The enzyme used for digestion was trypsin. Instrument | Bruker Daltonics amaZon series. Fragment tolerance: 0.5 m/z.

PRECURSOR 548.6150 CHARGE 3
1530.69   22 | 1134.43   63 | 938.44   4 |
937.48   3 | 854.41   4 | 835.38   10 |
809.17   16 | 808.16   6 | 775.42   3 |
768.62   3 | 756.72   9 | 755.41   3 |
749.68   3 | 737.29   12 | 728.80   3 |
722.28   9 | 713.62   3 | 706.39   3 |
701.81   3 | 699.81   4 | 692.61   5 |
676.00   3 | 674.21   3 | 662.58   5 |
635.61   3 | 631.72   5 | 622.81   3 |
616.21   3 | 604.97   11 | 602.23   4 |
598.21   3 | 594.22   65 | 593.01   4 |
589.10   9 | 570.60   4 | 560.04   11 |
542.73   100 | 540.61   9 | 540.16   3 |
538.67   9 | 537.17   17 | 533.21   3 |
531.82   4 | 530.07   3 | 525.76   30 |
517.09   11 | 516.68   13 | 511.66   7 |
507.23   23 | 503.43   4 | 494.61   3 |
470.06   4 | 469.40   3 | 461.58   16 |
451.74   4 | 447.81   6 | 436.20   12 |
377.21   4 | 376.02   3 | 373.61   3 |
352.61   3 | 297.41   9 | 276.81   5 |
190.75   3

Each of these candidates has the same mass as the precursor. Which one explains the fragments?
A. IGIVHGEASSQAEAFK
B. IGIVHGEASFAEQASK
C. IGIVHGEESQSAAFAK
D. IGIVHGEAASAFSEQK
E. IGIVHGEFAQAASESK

C, sequence IGIVHGEESQSAAFAK.

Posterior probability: 0.99
Peak annotations:
ion	m/z
y4	436.20
b9^2	461.58
y5	507.23
b10-18^2	516.68
b10^2	525.76
p-18^3	542.73
y6	594.22
b12^2	604.97
b7	706.39
y7	722.28
y14^2	737.29
y15-18^2	756.72
b8	835.38
y9	938.44
y15	1530.69